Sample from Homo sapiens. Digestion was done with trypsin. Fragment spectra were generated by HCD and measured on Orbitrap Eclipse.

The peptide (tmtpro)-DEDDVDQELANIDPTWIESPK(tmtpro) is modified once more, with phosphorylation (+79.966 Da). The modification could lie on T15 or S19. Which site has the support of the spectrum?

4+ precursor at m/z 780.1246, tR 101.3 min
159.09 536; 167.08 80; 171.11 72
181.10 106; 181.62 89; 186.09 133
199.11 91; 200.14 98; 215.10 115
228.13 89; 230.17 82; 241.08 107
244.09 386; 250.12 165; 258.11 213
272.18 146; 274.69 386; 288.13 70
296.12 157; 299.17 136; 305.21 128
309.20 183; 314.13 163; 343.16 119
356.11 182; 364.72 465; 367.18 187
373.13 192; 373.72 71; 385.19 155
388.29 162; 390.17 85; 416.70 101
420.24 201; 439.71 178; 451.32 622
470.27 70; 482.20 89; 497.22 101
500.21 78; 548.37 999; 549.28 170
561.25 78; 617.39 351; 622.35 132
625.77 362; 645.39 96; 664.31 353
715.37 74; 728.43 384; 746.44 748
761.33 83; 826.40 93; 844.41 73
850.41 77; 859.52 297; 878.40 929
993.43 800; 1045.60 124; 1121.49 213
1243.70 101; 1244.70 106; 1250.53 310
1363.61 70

S19 fits y3 at 715.37 and y4 at 844.41; the alternative, T15, fails to. (tmtpro)-DEDDVDQELANIDPTWIES(ph)PK(tmtpro), with S19 as the site.

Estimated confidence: very high
Matched peaks: 159.09 -> immonium W | 171.11 -> PT-CO internal | 181.10 -> PT-H2O internal | 186.09 -> AN internal | 199.11 -> PT internal | 200.14 -> NI-CO internal | 215.10 -> DV internal | 228.13 -> NI internal | 244.09 -> DQ internal | 258.11 -> QE internal | 274.69 -> y2²⁺ | 288.13 -> TW internal | 296.12 -> DPT-H2O internal | 299.17 -> LAN internal | 305.21 -> whole tag | 309.20 -> y3-H3PO4²⁺ | 314.13 -> DPT internal | 343.16 -> VDQ internal | 367.18 -> PTW-H2O internal | 373.13 -> DQE internal | 373.72 -> y4-H3PO4²⁺ | 385.19 -> PTW internal | 420.24 -> b1 | 451.32 -> y1 | 500.21 -> DPTW internal | 548.37 -> y2 | 549.28 -> b2 | 617.39 -> y3-H3PO4 | 622.35 -> y8-H3PO4²⁺ | 664.31 -> b3 | 715.37 -> y3 | 746.44 -> y4-H3PO4 | 761.33 -> b4-H2O | 826.40 -> y4-H2O | 844.41 -> y4 | 850.41 -> a5 | 859.52 -> y5-H3PO4 | 878.40 -> b5 | 993.43 -> b6 | 1045.60 -> y6-H3PO4 | 1121.49 -> b7 | 1243.70 -> y8-H3PO4 | 1244.70 -> y8-H3PO4 M+1 | 1250.53 -> b8 | 1363.61 -> b9